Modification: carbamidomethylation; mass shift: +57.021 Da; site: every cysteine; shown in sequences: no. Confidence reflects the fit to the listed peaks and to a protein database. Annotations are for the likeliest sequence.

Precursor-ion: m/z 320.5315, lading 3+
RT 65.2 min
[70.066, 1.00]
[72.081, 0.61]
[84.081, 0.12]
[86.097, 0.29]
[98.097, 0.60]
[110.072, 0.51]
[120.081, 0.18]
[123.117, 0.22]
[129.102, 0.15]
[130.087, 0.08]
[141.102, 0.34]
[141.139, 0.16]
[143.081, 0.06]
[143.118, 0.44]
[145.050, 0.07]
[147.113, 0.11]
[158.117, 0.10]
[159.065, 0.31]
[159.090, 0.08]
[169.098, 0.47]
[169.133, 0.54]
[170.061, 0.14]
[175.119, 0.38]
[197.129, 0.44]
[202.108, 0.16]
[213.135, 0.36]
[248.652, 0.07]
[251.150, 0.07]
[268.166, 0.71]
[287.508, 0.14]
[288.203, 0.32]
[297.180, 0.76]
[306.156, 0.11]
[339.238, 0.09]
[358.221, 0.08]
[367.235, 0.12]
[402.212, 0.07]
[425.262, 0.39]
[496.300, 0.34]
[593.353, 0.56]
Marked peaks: 70.066: imm P, 72.081: imm V, 86.097: imm L/I, 98.097: a1, 110.072: imm H, 141.102: int PA-CO, 143.081: int AA, 169.098: int PA, 169.133: a2, 175.119: y1, 197.129: b2, 213.135: y3++, 248.652: y4++, 251.150: int HI, 268.166: b3, 288.203: y2, 297.180: y5++, 306.156: int PAH, 339.238: a4, 367.235: b4, 425.262: y3, 496.300: y4, 593.353: y5
Candidate: [+26.0157]-VAAVPAHIR
Match probability: 85%
Modified residues: an acetaldehyde adduct on the N-terminus
Calculated mass: 958.5712 Da
Precursor error: +1.5 ppm
Matched intensity: 78%
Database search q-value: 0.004
Protein's organism: Caenorhabditis elegans
Precursor neutral mass: 958.573 Da
Order taken from the database: V1-A2

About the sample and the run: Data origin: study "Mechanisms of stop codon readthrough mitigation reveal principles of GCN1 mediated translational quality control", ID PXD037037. Species listed for the study: Caenorhabditis elegans and Homo sapiens. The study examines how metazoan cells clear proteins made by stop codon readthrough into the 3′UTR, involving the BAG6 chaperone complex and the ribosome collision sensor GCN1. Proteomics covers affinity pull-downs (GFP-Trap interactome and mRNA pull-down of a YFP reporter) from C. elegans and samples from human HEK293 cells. The protease used was trypsin. Instrument: Q Exactive HF (fragmentation by HCD).